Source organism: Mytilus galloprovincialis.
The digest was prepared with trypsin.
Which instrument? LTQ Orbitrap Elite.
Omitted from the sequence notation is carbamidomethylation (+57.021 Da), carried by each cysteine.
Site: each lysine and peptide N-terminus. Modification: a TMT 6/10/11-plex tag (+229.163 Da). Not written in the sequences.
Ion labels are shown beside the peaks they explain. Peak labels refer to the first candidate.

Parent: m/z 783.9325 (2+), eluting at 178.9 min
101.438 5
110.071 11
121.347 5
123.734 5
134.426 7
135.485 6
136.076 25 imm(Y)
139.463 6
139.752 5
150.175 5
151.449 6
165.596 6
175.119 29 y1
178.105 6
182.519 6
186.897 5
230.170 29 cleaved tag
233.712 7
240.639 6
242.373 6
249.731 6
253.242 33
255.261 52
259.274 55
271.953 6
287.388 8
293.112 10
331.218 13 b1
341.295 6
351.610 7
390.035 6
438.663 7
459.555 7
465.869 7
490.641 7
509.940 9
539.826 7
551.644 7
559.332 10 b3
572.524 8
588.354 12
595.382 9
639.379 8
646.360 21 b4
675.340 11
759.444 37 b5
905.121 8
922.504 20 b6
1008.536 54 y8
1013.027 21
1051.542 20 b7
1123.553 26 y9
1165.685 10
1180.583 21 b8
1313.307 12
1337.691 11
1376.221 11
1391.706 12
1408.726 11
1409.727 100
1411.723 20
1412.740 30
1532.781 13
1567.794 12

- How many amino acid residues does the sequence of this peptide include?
  11 amino acid residues.

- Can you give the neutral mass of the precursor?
  The neutral mass is 1565.850 Da, from (m/z − 1.00728) × 2.

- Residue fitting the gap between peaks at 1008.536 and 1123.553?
  The peaks are 115.017 apart, matching aspartate (D) with residue mass 115.027.

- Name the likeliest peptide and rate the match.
  TIDSLYEELVR, probability 99%

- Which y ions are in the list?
  y1, y8 and y9.

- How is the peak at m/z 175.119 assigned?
  m/z 175.119, ion y1, the last residue (R), charge 1+.